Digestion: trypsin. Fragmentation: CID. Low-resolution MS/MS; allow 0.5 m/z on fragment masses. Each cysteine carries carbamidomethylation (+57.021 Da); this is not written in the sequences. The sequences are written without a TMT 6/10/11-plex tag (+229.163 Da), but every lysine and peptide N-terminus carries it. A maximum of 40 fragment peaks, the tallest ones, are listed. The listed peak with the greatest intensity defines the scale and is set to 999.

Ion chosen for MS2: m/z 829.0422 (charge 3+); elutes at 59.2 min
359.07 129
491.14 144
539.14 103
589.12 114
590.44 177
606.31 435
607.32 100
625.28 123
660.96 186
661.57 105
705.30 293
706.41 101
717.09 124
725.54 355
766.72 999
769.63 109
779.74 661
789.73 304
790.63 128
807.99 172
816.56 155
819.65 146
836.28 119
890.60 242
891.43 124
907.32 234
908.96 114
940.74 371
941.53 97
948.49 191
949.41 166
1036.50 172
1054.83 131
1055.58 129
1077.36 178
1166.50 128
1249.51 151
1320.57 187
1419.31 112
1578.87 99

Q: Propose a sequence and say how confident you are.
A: TLNFNEEGDAEEAMVDNW[Oxidation]R
Posterior probability: 0.85
Next best: TLNFNEEGDAEEAM[Oxidation]VDNWR (0.15)
These differ only in where the modification sits.

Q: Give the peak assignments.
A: y4 606.31; b15²⁺ 940.74; b11²⁺ 725.54; b12²⁺ 789.73; y5 or b4 705.30; y7 907.32; b6 948.49; b10 1320.57; b10²⁺ 660.96; b7 1077.36; y8 1036.50; b13-H2O²⁺ 816.56; b9 1249.51; b5 819.65; y3 491.14; b17²⁺ 1054.83; y2-H2O 359.07; b9²⁺ 625.28; y6 836.28; y4-NH3 589.12; y13²⁺ 769.63; y4 M+1 607.32; b12 1578.87

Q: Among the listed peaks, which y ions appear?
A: y3, y4, y6, y7, y8 and y13.

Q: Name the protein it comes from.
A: Carbonic anhydrase 2 (Ca2, P00920, Mus musculus), residues 227 to 245.

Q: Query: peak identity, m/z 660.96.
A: The ion b10²⁺ accounts for m/z 660.96: the first 10 residues (TLNFNEEGDA), charge 2+.

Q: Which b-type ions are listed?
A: b5, b6, b7, b9, b10, b11, b12, b15 and b17.